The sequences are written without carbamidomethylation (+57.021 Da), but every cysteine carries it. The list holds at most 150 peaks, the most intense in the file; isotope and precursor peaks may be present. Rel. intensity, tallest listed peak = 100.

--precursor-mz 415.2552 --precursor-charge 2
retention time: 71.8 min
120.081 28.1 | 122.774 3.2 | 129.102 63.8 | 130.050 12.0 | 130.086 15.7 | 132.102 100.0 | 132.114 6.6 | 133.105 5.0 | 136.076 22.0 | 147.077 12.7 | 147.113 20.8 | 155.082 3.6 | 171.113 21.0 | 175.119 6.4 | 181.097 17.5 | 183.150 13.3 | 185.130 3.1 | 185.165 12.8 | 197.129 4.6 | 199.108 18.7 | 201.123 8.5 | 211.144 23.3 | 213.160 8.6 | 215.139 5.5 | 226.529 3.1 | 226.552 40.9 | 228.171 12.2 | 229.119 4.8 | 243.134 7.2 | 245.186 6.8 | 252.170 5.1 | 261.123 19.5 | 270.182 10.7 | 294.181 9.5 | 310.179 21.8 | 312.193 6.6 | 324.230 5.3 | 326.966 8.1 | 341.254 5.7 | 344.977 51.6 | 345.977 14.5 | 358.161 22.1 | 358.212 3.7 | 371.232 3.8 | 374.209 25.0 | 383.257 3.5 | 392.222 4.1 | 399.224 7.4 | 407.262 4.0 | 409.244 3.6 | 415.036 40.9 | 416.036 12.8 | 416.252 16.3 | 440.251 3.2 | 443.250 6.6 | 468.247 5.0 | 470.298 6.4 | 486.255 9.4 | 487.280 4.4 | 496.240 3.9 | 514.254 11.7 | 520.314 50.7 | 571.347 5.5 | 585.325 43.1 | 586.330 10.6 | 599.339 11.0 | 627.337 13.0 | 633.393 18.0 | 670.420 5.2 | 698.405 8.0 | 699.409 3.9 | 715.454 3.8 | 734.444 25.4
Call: ELKDVIL
Certainty: probable, 90%
Modifications: none | Chemical formula: C38H68N8O12 | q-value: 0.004 | From protein: Nitroreductase (Ferpe_0638, H9UB74) | Taxon: Fervidobacterium pennivorans | Cleavage: one end was not made by the enzyme | Residues the ladder does not order: E1-L2
Peaks accounted for: y1 (132.102), y2 (245.186), b2 (243.134), b3 (371.232), b4 (486.255), b5 (585.325), b6 (698.405), b4-18 (468.247), a2 (215.139), y1 isotope (133.105), b5 isotope (586.330), b6 isotope (699.409)

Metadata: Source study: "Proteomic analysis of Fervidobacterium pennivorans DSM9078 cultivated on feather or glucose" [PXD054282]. Source species: Fervidobacterium pennivorans DSM 9078. Experimental condition: strain: DSM 9078; genome: CP003260. Proteolytic enzyme: trypsin. Source instrument: Orbitrap Exploris 480.